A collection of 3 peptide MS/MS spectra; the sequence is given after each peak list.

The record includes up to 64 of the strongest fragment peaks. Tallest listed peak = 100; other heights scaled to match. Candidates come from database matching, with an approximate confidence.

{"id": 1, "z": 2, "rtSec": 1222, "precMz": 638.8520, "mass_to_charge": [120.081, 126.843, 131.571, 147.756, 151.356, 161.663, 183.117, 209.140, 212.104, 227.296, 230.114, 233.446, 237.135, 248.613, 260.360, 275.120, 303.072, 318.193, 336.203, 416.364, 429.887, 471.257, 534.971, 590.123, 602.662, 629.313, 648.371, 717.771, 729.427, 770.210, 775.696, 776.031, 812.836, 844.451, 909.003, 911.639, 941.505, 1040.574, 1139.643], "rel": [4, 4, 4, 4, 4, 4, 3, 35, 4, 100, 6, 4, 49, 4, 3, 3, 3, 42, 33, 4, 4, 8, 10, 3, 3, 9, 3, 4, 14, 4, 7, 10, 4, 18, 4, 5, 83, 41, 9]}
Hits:
1) HVVPN[+0.9840]EVVVQR [very strong, 98%]
Precursor error: -3.2 ppm | Bonds covered: 5 of 10 | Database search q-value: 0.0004 | Observed mass: 1275.689 Da | Order not shown by the fragments: E6-R11
Annotation: 209.140 is a2, 237.135 is b2, 318.193 is b3-H2O, 336.203 is b3, 471.257 is y8 2+, 729.427 is y6, 844.451 is y7, 941.505 is y8, 1040.574 is y9, 1139.643 is y10

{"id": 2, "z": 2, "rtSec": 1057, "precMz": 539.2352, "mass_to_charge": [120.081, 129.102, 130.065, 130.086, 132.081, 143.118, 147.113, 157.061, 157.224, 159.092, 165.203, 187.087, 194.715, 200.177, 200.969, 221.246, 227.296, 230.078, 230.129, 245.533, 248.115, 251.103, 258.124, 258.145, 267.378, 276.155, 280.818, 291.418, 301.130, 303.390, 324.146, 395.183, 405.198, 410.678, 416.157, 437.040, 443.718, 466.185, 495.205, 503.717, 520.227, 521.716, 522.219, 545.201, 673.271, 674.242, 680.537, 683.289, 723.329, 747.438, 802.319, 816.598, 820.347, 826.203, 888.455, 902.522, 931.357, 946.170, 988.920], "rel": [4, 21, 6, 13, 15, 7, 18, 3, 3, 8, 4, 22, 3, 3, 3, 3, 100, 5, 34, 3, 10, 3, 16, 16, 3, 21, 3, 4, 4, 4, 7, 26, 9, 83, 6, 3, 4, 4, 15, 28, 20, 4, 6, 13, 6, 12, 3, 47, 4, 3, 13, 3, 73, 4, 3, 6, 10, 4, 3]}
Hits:
1) AWHYDEEK [very strong, 99%]
Precursor error: -0.4 ppm | Bonds covered: 7 of 7 | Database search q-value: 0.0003 | Observed mass: 1076.456 Da | Order not shown by the fragments: none
Annotation: 129.102 is y1-H2O, 130.086 is y1-NH3, 147.113 is y1, 159.092 is W immonium, 230.129 is a2, 258.124 is b2, 258.145 is y2-H2O, 276.155 is y2, 301.130 is int(HY), 324.146 is int(WH), 395.183 is b3, 405.198 is y3, 410.678 is y6 2+, 416.157 is int(HYD), 466.185 is b7 2+, 495.205 is y7-NH3 2+, 503.717 is y7 2+, 520.227 is y4, 545.201 is int(HYDE), 673.271 is b5, 683.289 is y5, 802.319 is b6, 820.347 is y6, 931.357 is b7

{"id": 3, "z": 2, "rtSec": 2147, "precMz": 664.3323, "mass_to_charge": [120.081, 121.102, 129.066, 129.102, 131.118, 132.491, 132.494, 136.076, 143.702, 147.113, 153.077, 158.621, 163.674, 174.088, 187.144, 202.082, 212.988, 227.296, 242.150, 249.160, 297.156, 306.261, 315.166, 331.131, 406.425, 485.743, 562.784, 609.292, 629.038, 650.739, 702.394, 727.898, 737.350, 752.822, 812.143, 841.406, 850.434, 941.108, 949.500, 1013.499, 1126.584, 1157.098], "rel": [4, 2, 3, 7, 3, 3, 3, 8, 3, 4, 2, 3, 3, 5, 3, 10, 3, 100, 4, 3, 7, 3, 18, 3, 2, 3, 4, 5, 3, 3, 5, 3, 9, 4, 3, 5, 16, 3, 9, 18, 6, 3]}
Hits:
1) NSLYLQM[+15.9949]N[+0.9840]SLK [strong, 90%]
Precursor error: +0.8 ppm | Bonds covered: 6 of 10 | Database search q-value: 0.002 | Observed mass: 1326.650 Da | Order not shown by the fragments: N1-S2, M7-L10
Annotation: 129.102 is y1-H2O, 136.076 is Y immonium, 147.113 is y1, 174.088 is a2, 202.082 is b2, 297.156 is b3-H2O, 315.166 is b3, 609.292 is y5, 737.350 is y6, 850.434 is y7, 949.500 is y8-CH4SO, 1013.499 is y8, 1126.584 is y9

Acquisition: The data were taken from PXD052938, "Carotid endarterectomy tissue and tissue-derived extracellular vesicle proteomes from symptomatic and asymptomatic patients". Taxonomy: Homo sapiens. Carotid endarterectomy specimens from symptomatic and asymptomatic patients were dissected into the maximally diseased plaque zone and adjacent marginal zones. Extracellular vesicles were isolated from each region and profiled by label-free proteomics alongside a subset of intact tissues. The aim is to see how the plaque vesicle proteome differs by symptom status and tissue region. Peptides were generated by digestion with trypsin. For these measurements the instrument was Orbitrap Exploris 480 and fragmentation was done by HCD.